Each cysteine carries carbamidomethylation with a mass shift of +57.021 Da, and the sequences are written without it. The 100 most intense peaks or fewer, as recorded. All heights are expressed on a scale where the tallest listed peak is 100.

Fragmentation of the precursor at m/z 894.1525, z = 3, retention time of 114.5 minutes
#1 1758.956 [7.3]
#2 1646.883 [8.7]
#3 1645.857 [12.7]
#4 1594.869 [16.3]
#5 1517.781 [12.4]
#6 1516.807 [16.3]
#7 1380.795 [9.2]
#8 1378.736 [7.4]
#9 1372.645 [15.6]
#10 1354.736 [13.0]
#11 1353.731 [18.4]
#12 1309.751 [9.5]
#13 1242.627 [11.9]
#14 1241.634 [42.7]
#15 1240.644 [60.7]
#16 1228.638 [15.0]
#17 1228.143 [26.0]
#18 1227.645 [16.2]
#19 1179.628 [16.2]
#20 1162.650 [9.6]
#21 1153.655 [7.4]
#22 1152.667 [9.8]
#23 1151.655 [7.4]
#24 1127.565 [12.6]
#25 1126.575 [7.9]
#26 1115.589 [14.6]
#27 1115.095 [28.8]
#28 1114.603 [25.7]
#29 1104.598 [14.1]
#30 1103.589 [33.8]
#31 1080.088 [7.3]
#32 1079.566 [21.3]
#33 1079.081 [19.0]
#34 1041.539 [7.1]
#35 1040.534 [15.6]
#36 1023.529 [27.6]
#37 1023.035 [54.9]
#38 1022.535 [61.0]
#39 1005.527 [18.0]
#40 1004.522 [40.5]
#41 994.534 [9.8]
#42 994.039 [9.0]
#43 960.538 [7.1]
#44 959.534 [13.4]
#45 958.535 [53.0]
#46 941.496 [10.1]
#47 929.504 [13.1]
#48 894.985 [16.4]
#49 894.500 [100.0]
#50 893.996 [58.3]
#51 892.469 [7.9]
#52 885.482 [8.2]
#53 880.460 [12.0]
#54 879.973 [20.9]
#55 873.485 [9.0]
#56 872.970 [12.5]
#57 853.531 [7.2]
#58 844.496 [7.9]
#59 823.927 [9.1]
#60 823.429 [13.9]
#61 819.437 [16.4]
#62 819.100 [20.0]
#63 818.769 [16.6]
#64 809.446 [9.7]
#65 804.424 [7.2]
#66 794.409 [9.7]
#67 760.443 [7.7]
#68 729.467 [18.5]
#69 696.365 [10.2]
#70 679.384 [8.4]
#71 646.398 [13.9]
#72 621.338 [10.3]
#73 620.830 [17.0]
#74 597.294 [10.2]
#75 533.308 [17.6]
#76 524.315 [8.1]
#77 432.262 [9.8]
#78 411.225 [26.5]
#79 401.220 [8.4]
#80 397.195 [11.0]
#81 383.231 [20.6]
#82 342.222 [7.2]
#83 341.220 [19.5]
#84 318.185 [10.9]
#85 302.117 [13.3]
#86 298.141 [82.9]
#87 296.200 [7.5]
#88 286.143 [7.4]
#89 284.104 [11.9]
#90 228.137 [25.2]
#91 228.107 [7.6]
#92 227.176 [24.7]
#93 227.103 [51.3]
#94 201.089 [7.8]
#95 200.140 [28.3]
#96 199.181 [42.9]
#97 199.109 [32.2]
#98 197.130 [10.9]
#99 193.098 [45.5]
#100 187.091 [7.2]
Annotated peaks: y4 at 432.262, y7 +LAL at 729.467, y8 +D at 844.496, y9 +C at 1004.522, y10 +V at 1103.589, y11 +H at 1240.644, y11^2 at 620.830, y12 +I at 1353.731, y13 +Y at 1516.807, y14 +E at 1645.857, y14^2 at 823.429, y15 +I at 1758.956, y15^2 at 879.973, y16^2 +V at 929.504, y17^2 +E at 994.039, y18^2 +G at 1022.535, y19^2 +I at 1079.081, y20^2 +A at 1114.603, y22^2 +PE at 1227.645, y22^3 at 818.769, b2 +IL at 227.176, b5 +PEA at 524.315, a2 at 199.181, internal-GEV at 286.143, internal-PEA at 298.141, internal-LPEA at 411.225, internal-PEAIGE at 597.294, y22^3+i at 819.100, y22^3+2i at 819.437, y14^2+i at 823.927, y17^2+i at 994.534, y9+i at 1005.527, y18^2+i at 1023.035, y18^2+2i at 1023.529, y10+i at 1104.598, y20^2+i at 1115.095, y20^2+2i at 1115.589, y22^2+i at 1228.143, y22^2+2i at 1228.638, y12+i at 1354.736
Hits: {"ILPEAIGEVIEYIHVCDLALGLSR": 0.99}
Molecular formula: C121H198N30O36S; Calculated mass: 2679.4306 Da; Matched intensity: 48%; Bond coverage: 16 of 23; From protein: aldehyde dehydrogenase (NAD(+)) (A0A8R1WMM3); Residues: 133-156; Order not fixed by the main ion series: P3-E4, L18-L20, G21-R24

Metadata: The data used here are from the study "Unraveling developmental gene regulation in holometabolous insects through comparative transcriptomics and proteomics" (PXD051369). This sample is of Bombyx mori origin. Recorded for this sample: material: whole animal; time: pupa, day 3 post-pupation; stage: pupa. Peptides were generated by digestion with trypsin. Fragment spectra were generated by HCD and measured on Orbitrap Exploris 480.